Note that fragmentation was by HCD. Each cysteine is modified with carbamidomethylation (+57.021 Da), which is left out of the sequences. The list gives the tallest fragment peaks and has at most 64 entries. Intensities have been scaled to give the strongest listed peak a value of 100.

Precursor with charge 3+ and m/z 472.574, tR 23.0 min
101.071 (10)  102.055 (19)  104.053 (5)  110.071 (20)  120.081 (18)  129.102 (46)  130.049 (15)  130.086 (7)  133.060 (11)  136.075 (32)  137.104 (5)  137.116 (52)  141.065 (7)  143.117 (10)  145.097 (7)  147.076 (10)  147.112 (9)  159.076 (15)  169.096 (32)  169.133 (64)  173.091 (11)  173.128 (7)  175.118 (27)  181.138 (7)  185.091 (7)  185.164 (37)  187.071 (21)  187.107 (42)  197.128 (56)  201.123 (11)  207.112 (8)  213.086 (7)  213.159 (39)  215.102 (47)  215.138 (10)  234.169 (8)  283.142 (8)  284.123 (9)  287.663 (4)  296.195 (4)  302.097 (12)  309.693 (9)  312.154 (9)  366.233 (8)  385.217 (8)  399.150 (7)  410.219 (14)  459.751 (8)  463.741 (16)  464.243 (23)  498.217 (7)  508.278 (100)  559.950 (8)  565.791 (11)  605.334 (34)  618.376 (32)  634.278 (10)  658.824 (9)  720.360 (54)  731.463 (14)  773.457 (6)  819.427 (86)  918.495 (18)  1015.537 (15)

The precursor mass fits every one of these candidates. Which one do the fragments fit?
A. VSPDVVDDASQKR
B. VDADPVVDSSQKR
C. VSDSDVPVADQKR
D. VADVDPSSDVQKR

Chosen: B (VDADPVVDSSQKR).

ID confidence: 99%
Peaks accounted for: 508.278 = y_9^2, 819.427 = y_7, 720.360 = y_6, 215.102 = b_2, 187.107 = a_2, 605.334 = y_5, 175.118 = y_1, 918.495 = y_8, 410.219 = y_7^2, 302.097 = internal DAD, 565.791 = y_10^2, 101.071 = imm Q, 312.154 = internal DPV, 658.824 = y_12^2, 284.123 = internal ADP, 459.751 = y_8^2, 498.217 = b_5, 399.150 = internal DADP, 296.195 = internal PVV